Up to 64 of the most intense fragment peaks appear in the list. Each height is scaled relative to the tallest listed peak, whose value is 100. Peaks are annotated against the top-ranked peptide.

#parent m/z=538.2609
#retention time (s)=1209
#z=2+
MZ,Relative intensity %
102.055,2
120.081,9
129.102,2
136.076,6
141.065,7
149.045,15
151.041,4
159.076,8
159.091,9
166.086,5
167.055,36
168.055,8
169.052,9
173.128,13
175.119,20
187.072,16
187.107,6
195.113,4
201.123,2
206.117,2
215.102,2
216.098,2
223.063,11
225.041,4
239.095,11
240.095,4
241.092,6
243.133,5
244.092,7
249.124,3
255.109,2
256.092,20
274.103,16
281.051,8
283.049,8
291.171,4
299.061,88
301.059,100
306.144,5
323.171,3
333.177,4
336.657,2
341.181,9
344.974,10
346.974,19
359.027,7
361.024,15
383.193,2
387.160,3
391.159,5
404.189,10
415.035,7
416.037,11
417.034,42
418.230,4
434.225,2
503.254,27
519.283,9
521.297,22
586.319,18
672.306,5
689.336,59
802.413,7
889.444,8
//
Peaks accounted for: a2+ = 159.08 | Imm-W = 159.09 | y1+ = 175.12 | b2+ = 187.07 | b3-H2O+ = 256.09 | b3+ = 274.10 | y5-NH3++ = 336.66 | y3-NH3+ = 387.16 | y3+ = 404.19 | y4+ = 503.25 | y5-NH3+ = 672.31 | y5+ = 689.34 | y6+ = 802.41 | y7+ = 889.44
Candidate sequences:
  ADSIWVNDR 0.99
Modifications: none
Monoisotopic mass: 1074.5094 Da
Bond coverage: 6 of 8
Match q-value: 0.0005
Protein: Glycosyl hydrolase, putative (AFUA_2G00680, Q4WIT8)
Position in protein: 331-339
Residues whose order the peaks leave open: A1-D2, N7-D8

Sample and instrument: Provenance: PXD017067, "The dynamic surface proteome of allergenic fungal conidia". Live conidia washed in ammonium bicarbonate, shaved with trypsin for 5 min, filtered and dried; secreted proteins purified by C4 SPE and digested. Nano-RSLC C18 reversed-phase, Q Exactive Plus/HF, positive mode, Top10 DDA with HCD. Proteins were proteolysed with trypsin.